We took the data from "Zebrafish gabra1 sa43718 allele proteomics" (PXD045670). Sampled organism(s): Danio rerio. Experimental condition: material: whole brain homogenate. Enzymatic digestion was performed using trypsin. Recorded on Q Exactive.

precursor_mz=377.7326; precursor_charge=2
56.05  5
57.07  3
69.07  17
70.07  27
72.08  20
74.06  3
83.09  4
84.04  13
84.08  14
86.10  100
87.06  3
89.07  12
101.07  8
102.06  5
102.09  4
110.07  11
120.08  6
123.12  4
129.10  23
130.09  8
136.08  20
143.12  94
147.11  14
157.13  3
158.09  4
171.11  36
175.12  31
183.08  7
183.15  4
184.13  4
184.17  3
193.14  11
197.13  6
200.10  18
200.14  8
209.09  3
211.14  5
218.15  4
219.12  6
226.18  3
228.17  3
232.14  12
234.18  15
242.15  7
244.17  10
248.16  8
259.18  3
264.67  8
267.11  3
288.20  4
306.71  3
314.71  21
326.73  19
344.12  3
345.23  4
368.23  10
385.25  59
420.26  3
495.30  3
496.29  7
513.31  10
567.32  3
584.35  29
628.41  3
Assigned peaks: 175.12 = y1 +R; 288.20 = y2 +I; 385.25 = y3 +P; 513.31 = y4 +Q; 584.35 = y5 +A; 171.11 = b2 +GL; 242.15 = b3 +A; 158.09 = y1-NH3; 368.23 = y3-NH3; 495.30 = y4-H2O; 496.29 = y4-NH3; 567.32 = y5-NH3; 143.12 = a2; 183.15 = PI-CO internal; 200.10 = AQ internal; 211.14 = PI internal; 70.07 = imm P; 84.04 = imm Q-NH3; 86.10 = imm L/I; 101.07 = imm Q
Likeliest peptide: GLAQPIR - 95%
Mass error: +1.2 ppm | Intensity explained: 57%